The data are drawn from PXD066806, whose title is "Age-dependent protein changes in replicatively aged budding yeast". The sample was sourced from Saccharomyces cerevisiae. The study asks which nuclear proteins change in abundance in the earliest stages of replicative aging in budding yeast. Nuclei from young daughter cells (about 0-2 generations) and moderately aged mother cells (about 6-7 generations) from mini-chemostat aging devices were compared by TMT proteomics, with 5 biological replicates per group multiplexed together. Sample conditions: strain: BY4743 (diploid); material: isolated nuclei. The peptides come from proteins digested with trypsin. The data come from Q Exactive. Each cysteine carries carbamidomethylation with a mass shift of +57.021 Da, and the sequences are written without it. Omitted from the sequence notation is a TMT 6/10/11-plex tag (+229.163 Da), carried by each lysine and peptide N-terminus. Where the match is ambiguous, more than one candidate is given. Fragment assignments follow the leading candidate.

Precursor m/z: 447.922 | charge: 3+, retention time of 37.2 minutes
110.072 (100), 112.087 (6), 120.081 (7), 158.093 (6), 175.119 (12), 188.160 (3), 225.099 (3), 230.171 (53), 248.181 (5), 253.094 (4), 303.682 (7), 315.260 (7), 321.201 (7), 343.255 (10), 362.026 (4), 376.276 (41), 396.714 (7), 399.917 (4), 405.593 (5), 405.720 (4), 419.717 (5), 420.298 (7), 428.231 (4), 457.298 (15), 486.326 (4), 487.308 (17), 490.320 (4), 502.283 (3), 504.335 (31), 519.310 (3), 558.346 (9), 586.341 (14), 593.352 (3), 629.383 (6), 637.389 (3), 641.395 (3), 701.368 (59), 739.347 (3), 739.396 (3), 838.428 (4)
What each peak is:
ion	m/z
imm(H)	110.07
b4	701.37
intact tag	230.17
y1	376.28
y2	504.34
y2-17	487.31
b2	457.30
b3	586.34
b1	343.26
a3	558.35
y3^2+	321.20
a1	315.26
b5^2+	419.72
internal DH	253.09
y2-18	486.33
b5	838.43
internal DH-28	225.10
y3	641.40
y4-17	739.40
Interpretation: INEDHQK
Confidence in the match: 99%
Mods: only the fixed ones
Elemental formula: C52[13C]8H98N14[15N]2O18
Calculated monoisotopic mass: 1340.7454 Da
Cleavages seen: 6 of 6
Protein: Midasin (MDN1, Q12019)
Precursor neutral mass: 1340.744 Da
Stretches of unproven order: none